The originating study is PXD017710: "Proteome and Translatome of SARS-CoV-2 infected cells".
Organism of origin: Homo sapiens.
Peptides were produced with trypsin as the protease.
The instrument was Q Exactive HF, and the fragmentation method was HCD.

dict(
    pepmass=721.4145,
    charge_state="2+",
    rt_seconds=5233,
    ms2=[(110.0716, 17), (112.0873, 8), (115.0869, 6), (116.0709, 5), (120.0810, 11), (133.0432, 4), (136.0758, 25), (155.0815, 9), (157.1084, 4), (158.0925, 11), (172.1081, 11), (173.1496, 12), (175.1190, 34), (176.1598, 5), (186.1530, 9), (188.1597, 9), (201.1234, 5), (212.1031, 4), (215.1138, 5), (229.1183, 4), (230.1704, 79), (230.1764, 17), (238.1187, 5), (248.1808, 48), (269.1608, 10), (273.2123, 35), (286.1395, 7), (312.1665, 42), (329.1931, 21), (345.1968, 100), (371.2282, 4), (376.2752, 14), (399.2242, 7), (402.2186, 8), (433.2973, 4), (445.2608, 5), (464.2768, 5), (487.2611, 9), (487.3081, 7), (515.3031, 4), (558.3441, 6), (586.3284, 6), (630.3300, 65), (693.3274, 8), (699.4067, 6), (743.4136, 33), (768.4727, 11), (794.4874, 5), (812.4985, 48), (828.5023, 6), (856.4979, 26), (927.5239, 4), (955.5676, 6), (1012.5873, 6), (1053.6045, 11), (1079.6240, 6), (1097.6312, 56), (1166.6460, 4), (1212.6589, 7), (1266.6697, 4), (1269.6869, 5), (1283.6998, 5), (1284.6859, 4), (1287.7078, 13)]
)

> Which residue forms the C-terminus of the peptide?
Arginine, R.

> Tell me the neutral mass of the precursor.
Neutral mass = 2 × (m/z − 1.00728) = 1440.814 Da.

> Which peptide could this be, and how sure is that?
[+229.1629]-N[+0.9840]GIDILVGTPGR - near certain, 99%

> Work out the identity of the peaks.
112.0873 imm. R-NH3 | 155.0815 int PG | 157.1084 y(1)-H2O | 158.0925 y(1)-NH3 | 175.1190 y(1) | 201.1234 int ID-CO | 215.1138 y(2)-NH3 | 229.1183 int ID | 230.1704 whole tag | 286.1395 int GID | 312.1665 y(3)-NH3 | 329.1931 y(3) | 345.1968 b(1) | 371.2282 int LVGT | 399.2242 int GIDI | 402.2186 b(2) | 487.2611 y(5) | 487.3081 a(3) | 515.3031 b(3) | 586.3284 y(6) | 630.3300 b(4) | 743.4136 b(5) | 794.4874 y(8)-H2O | 812.4985 y(8) | 828.5023 a(6) | 856.4979 b(6) | 927.5239 y(9) | 955.5676 b(7) | 1012.5873 b(8) | 1079.6240 y(11)-H2O | 1097.6312 y(11)

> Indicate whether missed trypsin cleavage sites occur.
No site was missed.

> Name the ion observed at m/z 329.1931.
m/z 329.1931: y(3), the last 3 residues (PGR), charge 1+.